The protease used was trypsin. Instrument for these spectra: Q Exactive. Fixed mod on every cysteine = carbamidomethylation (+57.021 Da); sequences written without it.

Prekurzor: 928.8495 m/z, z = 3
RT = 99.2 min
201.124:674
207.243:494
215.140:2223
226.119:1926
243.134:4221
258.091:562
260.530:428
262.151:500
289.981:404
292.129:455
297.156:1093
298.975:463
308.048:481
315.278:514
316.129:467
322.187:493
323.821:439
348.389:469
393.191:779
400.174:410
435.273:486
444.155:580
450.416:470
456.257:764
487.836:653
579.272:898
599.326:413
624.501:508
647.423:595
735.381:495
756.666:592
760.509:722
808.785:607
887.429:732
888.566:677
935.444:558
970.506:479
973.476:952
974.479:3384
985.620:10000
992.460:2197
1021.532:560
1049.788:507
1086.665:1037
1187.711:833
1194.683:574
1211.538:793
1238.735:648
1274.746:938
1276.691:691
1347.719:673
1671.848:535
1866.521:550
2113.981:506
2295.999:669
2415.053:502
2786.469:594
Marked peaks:
| m/z | ion |
|---|---|
| 322.19 | y2 |
| 435.27 | y3 |
| 647.42 | y5 |
| 760.51 | y6 |
| 888.57 | y7 |
| 985.62 | y8 |
| 1086.67 | y9 |
| 1187.71 | y10 |
| 1274.75 | y11 |
| 243.13 | b2 |
| 1021.53 | b10 |
| 1276.69 | b13 |
| 1347.72 | b14 |
| 215.14 | a2 |
| 226.12 | int(PQ) |
Interpretation: LEVSPTGTHVAAIAYSTTPQIVLLFR
Match confidence: almost certain
Mass error: +1.6 ppm
Share of listed intensity explained: 48%
Bonds covered: 13 of 25
Order not shown by the fragments: L1-E2, V3-V10, A11-I13, V22-L23, F25-R26